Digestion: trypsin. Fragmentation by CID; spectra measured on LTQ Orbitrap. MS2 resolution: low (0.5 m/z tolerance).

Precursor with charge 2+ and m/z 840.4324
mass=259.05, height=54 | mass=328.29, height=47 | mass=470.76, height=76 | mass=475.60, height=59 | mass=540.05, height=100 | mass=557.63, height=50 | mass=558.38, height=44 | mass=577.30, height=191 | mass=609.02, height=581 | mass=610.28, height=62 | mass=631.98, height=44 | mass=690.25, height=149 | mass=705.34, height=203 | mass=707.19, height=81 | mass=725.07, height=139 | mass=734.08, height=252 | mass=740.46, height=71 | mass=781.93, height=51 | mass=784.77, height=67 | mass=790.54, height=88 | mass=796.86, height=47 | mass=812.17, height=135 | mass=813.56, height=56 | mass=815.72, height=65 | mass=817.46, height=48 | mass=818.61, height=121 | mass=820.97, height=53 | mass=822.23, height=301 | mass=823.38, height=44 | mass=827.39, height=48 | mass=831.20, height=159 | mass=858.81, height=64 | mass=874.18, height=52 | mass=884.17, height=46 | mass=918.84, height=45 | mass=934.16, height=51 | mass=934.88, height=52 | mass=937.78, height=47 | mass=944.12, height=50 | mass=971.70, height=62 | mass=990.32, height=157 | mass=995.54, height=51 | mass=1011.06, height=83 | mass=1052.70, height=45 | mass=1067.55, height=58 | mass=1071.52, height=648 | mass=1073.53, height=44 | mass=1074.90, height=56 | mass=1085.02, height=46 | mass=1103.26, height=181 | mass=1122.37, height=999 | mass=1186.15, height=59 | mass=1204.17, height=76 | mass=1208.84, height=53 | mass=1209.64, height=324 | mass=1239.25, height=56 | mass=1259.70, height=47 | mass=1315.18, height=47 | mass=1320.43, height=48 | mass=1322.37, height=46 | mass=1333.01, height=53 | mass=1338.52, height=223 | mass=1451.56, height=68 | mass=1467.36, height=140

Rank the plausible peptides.
- VLEESPSTFITEATR [0.99]

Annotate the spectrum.
259.05 → y2-NH3
540.05 → b5-H2O
577.30 → y5
690.25 → y6
734.08 → y13++
790.54 → y14++
831.20 → precursor-H2O++
990.32 → b9
1103.26 → b10
1122.37 → y10
1209.64 → y11
1320.43 → y12-H2O
1338.52 → y12
1467.36 → y13

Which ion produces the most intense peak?
m/z 1122.37 corresponds to y10, i.e. the last 10 residues (PSTFITEATR), charge 1+.

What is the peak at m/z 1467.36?
Peak at m/z 1467.36, assigned y13: the last 13 residues (EESPSTFITEATR), charge 1+.

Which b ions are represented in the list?
b9 and b10.

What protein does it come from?
Biotin carboxylase (C8U37_10971, A0A2T5IKF4), residues 238 to 252.